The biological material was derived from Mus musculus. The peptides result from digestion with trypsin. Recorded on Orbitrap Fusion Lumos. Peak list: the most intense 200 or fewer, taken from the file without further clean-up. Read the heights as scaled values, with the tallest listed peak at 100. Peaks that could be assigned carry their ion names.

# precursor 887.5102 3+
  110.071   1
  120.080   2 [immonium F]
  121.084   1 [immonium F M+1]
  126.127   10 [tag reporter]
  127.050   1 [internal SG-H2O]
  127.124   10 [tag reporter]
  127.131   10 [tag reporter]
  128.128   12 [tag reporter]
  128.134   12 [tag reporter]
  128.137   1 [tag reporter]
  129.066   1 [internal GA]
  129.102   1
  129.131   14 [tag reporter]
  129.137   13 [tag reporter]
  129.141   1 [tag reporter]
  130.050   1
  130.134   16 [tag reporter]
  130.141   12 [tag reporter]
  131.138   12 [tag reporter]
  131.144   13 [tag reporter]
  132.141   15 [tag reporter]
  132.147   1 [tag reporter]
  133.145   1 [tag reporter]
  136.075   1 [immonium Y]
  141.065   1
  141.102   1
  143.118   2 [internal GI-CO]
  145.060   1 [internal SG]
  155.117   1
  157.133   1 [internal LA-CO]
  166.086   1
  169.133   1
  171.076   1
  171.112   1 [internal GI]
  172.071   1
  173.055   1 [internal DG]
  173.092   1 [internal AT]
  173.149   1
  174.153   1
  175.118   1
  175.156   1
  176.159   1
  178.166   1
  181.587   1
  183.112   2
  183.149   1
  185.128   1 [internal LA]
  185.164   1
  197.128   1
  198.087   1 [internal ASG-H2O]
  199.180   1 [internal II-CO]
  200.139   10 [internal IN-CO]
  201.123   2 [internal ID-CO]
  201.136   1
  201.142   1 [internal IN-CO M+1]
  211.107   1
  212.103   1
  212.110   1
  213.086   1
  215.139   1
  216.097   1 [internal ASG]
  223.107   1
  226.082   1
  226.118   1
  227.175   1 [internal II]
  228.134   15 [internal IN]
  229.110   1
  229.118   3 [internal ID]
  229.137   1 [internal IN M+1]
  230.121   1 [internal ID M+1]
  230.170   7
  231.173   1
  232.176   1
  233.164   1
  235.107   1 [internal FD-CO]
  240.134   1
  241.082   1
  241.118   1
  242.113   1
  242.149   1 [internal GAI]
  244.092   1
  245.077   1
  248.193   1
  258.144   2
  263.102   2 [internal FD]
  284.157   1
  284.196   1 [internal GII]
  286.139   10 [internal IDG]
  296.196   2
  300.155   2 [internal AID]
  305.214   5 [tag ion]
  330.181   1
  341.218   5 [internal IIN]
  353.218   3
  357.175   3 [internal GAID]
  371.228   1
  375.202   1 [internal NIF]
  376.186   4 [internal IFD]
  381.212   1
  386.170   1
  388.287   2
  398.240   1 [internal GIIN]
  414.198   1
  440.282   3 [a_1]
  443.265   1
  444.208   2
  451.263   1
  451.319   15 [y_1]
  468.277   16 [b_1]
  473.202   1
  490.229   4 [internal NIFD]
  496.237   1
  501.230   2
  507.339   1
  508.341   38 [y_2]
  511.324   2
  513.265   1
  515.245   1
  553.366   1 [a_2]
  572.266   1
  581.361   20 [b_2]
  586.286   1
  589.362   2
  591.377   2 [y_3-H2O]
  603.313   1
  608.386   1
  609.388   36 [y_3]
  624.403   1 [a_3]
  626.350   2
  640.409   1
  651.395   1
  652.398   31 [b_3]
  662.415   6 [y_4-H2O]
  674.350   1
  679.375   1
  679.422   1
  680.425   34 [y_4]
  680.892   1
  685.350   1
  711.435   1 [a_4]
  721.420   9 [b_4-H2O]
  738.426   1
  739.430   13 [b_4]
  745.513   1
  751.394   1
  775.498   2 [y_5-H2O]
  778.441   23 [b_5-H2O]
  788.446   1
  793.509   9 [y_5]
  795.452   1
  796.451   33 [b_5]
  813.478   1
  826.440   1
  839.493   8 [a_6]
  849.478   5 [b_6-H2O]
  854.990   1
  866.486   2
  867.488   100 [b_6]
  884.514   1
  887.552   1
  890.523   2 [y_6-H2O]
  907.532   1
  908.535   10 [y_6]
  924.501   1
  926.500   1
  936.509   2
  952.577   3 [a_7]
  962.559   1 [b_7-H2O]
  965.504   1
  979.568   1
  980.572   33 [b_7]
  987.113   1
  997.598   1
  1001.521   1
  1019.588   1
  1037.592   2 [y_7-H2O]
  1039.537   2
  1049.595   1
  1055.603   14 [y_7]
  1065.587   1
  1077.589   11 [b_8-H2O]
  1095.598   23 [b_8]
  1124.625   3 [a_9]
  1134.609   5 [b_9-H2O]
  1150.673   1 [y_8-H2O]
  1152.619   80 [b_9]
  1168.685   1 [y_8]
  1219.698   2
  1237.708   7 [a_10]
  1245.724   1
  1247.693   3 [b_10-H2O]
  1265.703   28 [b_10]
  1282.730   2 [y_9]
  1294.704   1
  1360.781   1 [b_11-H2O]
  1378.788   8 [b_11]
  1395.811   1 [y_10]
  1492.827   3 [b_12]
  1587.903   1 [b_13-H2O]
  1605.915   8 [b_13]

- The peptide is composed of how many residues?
  Its length is 20 residues.

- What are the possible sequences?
  1. (+304.21)-YLASGAIDGIINIFDIATGK(+304.21) 0.99